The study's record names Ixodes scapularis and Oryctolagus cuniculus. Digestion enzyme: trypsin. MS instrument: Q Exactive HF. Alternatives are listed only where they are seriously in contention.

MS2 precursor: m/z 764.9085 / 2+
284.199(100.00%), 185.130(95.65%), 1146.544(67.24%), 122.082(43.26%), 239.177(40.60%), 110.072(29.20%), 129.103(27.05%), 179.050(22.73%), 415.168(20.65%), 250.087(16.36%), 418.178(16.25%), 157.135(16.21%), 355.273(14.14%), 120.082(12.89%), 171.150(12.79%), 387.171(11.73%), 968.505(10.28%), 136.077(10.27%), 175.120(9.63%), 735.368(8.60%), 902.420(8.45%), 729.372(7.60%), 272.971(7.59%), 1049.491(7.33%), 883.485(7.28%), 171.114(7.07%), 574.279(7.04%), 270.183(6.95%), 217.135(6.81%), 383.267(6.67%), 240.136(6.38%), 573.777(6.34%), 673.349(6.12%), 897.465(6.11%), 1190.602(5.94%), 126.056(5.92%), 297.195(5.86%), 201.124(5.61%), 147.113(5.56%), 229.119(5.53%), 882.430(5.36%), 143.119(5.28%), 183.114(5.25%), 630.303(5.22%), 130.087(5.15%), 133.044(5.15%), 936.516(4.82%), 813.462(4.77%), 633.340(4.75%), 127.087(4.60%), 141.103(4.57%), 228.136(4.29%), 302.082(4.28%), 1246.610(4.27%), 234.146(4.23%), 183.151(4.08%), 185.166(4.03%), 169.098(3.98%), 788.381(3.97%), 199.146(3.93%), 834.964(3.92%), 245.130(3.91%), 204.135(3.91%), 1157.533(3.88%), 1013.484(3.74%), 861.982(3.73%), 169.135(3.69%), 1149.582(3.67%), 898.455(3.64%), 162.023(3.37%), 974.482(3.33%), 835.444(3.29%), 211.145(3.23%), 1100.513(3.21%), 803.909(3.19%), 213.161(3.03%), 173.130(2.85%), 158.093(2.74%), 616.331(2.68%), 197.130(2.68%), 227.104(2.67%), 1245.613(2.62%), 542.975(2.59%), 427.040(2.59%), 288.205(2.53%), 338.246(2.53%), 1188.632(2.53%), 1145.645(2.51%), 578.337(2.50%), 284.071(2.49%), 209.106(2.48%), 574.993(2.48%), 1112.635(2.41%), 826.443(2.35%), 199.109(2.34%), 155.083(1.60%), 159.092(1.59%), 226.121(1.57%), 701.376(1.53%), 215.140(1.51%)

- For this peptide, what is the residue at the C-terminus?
  C, cysteine.

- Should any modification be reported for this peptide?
  Yes. Modification entry: carbamidomethylation on C14.

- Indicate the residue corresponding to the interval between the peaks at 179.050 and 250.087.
  With a residue mass of 71.037, alanine (A) matches the gap of 71.037.

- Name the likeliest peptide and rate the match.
  IAVVPFNDRVPAAC(cam)
How sure: almost certain

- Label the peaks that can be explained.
  y1 179.05, y2 250.09, y4 418.18, y6 673.35, y7 788.38, y8 902.42, y9 1049.49, y10 1146.54, y10 2+ 573.78, y11 1245.61, b2 185.13, b3 284.20, b4 383.27, a2 157.14, a4 355.27, int PA-CO 141.10, int AV-CO 143.12, int PA 169.10, int VP-CO 169.14, int AV 171.11, int VV-CO 171.15, int VP 197.13, int VV 199.15, int PF-CO 217.14, int PAA 240.14, int PF 245.13, int AVV 270.18, int PFNDR 630.30, int PFNDRV 729.37, immonium F 120.08, immonium C(cam) 133.04, y10 2+ 13C 574.28

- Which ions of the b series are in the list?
  b2, b3 and b4.

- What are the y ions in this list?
  y1, y2, y4, y6, y7, y8, y9, y10 and y11.